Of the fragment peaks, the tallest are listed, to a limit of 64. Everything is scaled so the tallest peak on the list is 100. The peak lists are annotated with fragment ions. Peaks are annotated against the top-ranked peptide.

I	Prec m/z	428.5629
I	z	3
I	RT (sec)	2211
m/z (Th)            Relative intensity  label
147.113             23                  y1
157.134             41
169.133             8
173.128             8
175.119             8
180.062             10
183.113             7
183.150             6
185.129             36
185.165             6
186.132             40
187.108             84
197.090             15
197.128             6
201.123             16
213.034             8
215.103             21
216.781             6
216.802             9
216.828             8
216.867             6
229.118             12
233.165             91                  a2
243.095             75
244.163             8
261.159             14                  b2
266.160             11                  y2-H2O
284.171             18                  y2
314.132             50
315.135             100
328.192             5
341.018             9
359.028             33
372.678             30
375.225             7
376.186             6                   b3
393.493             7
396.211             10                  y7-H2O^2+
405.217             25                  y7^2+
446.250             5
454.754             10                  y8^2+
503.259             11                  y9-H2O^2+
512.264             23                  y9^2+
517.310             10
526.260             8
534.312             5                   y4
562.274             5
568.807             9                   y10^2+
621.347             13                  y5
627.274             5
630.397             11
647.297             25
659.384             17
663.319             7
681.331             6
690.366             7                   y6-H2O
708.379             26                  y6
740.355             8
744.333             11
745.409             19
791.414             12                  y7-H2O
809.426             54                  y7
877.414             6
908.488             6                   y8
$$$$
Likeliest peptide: FLDVTSSHIHK (0.99)
Chemical formula: C58H90N16O17
Precursor error: -0.1 ppm
Matched intensity: 31%
Cleavages seen: 9 of 10
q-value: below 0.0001
Measured neutral mass: 1282.667 Da

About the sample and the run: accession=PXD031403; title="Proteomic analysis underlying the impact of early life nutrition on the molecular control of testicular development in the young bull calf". The sample is from Bos taurus. Experimental condition: material: testes parenchyma. The digest was prepared with trypsin. Acquired on Q Exactive with HCD.